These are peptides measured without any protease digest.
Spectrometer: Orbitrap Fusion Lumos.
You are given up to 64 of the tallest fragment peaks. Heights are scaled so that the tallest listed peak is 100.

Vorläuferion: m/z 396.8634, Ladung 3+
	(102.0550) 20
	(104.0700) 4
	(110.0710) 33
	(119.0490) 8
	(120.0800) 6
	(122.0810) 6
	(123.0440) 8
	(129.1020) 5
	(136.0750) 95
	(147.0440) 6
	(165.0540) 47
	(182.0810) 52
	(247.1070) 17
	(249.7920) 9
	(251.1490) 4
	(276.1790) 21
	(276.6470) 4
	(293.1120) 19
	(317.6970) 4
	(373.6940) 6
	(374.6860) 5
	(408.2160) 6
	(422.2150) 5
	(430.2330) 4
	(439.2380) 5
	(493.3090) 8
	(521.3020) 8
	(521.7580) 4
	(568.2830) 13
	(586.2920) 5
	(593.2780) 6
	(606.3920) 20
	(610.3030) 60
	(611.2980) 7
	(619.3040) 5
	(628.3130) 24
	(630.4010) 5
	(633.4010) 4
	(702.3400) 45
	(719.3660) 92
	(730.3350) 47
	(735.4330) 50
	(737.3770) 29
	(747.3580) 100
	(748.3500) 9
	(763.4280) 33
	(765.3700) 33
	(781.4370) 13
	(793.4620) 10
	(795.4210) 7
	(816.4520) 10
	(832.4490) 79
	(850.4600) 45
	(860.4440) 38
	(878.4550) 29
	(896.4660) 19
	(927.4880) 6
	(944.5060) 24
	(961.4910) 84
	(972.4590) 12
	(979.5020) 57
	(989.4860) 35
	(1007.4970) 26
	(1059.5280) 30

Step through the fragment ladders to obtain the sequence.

Charge 3+ and m/z 396.8634 put the neutral mass of the precursor at 1187.568 Da.

y-ion series, C-terminus onward, starting at 19.018 (water plus a proton):
y1 182.0810: +163.0632 = Y
y 944.5060: +762.4250 = unidentified residues
y 1059.5280: +115.0220 = D
Last y ion to MH+: 129.05 = E

b series, read from the N-terminus, beginning at a proton (1.007):
b 628.3130: +627.3057 = unidentified residues
b 765.3700: +137.0570 = H
b 878.4550: +113.0850 = L/I
b 1007.4970: +129.0420 = E
End of the b ladder to MH+ - H2O: 163.07 = Y

Given the precursor mass, the b ion at 628.3130 and the y ion at 944.5060 break bonds that are 383.24 apart: unidentified residues

Together the steps give ED<383.24>HLEY, with each open stretch written as its mass. I and L are not distinguished.

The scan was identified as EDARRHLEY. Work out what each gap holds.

- ARR: calculated 383.239, observed 383.24
The peptide's calculated mass is 1187.568 Da.

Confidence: very strong
Explained peaks: 102.0550 -> a1 | 110.0710 -> H immonium | 136.0750 -> Y immonium | 182.0810 -> y1 | 251.1490 -> internal HL | 293.1120 -> y2-18 | 521.3020 -> internal ARRH | 521.7580 -> y8-17^2 | 610.3030 -> b5-18 | 628.3130 -> b5 | 737.3770 -> a6 | 747.3580 -> b6-18 | 748.3500 -> b6-17 | 765.3700 -> b6 | 850.4600 -> a7 | 860.4440 -> b7-18 | 878.4550 -> b7 | 944.5060 -> y7 | 979.5020 -> a8 | 989.4860 -> b8-18 | 1007.4970 -> b8 | 1059.5280 -> y8